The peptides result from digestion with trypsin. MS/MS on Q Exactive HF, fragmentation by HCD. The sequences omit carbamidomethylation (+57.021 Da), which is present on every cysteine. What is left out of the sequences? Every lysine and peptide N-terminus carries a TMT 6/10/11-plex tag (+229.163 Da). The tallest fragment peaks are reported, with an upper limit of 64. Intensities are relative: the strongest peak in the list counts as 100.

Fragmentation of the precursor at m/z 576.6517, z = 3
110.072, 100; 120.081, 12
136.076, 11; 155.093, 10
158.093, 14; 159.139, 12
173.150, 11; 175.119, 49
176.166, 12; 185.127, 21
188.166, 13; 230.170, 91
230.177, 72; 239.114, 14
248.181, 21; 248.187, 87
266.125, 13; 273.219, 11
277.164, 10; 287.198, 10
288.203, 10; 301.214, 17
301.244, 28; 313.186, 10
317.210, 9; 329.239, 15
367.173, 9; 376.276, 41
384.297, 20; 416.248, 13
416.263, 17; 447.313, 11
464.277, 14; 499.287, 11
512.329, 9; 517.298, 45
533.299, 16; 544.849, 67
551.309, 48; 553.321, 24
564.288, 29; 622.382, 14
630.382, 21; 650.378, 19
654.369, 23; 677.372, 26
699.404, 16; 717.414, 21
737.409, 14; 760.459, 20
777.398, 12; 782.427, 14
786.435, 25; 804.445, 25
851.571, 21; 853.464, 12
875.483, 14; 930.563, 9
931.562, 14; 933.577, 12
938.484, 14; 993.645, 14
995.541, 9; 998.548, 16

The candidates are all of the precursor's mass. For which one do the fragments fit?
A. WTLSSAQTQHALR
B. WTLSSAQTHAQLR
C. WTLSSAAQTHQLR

Best fit: C
Series b and y, matched ions: 9 for A, 10 for B and 14 for C.

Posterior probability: 0.99
Assignments:
* 175.119 = y1
* 288.203 = y2
* 416.263 = y3
* 553.321 = y4
* 277.164 = y4^2
* 654.369 = y5
* 782.427 = y6
* 853.464 = y7
* 416.248 = b1
* 517.298 = b2
* 630.382 = b3
* 717.414 = b4
* 804.445 = b5
* 875.483 = b6
* 158.093 = y1-NH3
* 499.287 = b2-H2O
* 699.404 = b4-H2O
* 786.435 = b5-H2O
* 367.173 = internal-QTH
* 110.072 = imm. H
* 230.170 = cleaved tag